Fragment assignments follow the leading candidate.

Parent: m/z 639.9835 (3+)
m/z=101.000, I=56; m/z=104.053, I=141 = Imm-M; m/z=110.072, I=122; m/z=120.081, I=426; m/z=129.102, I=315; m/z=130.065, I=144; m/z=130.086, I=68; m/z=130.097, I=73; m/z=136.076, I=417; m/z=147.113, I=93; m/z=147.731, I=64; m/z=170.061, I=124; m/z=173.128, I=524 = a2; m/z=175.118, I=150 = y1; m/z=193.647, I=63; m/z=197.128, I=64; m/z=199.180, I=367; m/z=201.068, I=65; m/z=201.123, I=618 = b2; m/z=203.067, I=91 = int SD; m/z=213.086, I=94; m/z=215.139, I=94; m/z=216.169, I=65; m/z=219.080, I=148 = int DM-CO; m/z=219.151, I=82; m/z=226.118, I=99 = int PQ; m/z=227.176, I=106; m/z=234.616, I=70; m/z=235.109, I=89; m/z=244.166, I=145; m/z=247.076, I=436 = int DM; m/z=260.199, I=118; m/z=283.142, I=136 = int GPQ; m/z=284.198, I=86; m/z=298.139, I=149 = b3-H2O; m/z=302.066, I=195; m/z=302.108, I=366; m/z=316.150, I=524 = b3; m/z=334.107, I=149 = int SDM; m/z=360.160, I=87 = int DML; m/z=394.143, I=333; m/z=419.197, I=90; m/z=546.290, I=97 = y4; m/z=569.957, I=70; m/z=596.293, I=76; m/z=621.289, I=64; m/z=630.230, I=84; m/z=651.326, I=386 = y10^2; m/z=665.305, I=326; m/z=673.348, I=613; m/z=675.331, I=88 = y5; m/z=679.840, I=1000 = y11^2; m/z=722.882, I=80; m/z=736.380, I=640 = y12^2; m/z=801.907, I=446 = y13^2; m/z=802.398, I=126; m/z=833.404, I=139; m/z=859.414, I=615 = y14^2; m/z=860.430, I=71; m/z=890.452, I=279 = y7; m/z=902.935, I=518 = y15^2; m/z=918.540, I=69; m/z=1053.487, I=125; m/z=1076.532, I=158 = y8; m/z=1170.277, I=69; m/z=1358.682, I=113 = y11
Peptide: LSDMLGPQWSKEELER
Confidence: confident, 99%
Not ruled out: none found
Elemental formula: C83H132N22O28S; Precursor error: -0.8 ppm; Bond coverage: 11 of 15; Precursor neutral mass: 1916.929 Da; Order not fixed by the main ion series: P7-Q8, S10-K11, E13-E15

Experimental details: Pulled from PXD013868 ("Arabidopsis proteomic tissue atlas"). Organism(s): Arabidopsis thaliana. Sample conditions: strain: Columbia-0; genotype: wild type. Protease: trypsin. Instrument = Q Exactive HF; fragmentation = HCD.